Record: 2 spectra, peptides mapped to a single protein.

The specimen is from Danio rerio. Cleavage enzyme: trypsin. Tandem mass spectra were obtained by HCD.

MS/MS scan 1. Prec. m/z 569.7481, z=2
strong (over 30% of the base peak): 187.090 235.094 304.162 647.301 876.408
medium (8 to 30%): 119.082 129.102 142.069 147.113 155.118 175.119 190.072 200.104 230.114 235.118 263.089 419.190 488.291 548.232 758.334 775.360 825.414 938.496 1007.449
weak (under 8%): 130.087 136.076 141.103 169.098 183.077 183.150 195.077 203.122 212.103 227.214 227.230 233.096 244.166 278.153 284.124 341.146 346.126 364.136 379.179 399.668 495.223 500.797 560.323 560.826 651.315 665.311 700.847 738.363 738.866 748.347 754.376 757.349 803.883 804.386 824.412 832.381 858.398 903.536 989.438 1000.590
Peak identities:
y1 175.119
internal TQ-H2O 212.103
internal TQ 230.114
internal MT 233.096
a2 235.094
b2 263.089
y2 304.162
b3-H2O 346.126
b3 364.136
y6-H2O(2+) 379.179
y3 419.190
y8-H2O(2+) 495.223
y4 548.232
y5 647.301
y6-H2O 757.349
y6-NH3 758.334
y6 775.360
y7-H2O 858.398
y7 876.408
y8-H2O 989.438
y8 1007.449
Top candidate: MMTQVEDER [firm]

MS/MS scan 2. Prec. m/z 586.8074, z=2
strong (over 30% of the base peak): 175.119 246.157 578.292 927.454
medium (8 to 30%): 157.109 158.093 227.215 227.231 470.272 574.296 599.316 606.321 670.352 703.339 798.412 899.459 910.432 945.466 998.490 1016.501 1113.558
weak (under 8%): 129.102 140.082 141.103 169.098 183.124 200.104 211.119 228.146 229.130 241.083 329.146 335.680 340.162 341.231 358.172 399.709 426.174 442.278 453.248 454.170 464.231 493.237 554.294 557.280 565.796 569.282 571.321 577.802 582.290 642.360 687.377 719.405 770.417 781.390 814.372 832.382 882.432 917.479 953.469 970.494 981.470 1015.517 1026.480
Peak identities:
y1-H2O 157.109
y1-NH3 158.093
y1 175.119
internal AQ 200.104
b2-NH3 211.119
b2 228.146
y2-NH3 229.130
y2 246.157
internal EAQ 329.146
b6(2+) 335.680
b3 341.231
y3-NH3 358.172
b7(2+) 399.709
a4 442.278
b4-NH3 453.248
b8(2+) 464.231
b4 470.272
a5 571.321
y5 574.296
parent-H2O(2+) 577.802
parent-NH3(2+) 578.292
b5-NH3 582.290
b5 599.316
a6 642.360
b6 670.352
y6 703.339
a7 770.417
b7-NH3 781.390
b7 798.412
y7-H2O 814.372
y7 832.382
a8 899.459
b8-NH3 910.432
b8 927.454
y8 945.466
a9 970.494
b9-NH3 981.470
b9 998.490
y9 1016.501
Top candidate: RALEEAQEAR [firm]

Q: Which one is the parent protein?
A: Myosin-11a isoform X1 (myh11a, A0A8M9QFE6).